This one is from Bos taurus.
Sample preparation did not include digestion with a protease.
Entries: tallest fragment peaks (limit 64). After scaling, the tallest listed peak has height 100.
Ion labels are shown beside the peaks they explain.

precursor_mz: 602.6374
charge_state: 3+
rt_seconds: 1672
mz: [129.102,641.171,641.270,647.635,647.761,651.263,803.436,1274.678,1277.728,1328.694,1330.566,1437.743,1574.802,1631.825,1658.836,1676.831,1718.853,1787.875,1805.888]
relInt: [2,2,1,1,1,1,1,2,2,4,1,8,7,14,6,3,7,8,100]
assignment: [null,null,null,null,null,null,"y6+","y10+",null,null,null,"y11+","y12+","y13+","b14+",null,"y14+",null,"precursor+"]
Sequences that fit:
1. SSGHYVSWVKRKQDE | 99%
Chemical formula: C79H120N24O25
Theoretical neutral mass: 1804.8856 Da
Explained intensity: 85%
Cleavages seen: 7 of 14
Source protein: Ubiquitin carboxyl-terminal hydrolase 14 (USP14, Q0IIF7)
Protein's organism: Bos taurus
Order taken from the database: V6-V9, K10-D14